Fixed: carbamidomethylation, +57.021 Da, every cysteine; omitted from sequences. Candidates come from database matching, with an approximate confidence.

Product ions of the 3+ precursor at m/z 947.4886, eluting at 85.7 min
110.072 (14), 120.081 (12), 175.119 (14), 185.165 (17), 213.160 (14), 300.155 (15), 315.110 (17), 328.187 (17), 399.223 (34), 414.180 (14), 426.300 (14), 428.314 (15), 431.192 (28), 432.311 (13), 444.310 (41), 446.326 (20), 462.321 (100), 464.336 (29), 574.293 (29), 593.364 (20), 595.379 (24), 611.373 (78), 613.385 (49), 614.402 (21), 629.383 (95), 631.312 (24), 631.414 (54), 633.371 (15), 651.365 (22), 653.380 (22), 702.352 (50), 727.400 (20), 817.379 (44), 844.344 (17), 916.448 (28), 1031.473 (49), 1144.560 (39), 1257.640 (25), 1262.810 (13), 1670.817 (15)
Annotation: y1 +R = 175.12, y5 = 574.29, y6 +G = 631.31, y7 +A = 702.35, y8 +D = 817.38, y9 +V = 916.45, y10 +D = 1031.47, y11 +L = 1144.56, y12 +L = 1257.64, y16 = 1670.82, b2 +VI = 213.16, b3 +D = 328.19, b4 +A = 399.22, b8 = 727.40, a2 = 185.17, IDA internal = 300.16, PGC internal = 315.11, PGCV internal = 414.18
Putative IDs: {"VIDAISGAITQTPGCVLLDVDAGPSTNR": "99%"}
Elemental formula: C120H202N34O43S
Calculated mass: 2839.4386 Da
Organism: Homo sapiens
Order taken from the database: V1-I2, I5-A8, I9-T12, P13-V16, P24-N27

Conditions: The sample derives from Homo sapiens. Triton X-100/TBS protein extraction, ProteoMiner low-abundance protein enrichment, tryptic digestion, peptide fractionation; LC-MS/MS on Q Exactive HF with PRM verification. Fragmented by HCD.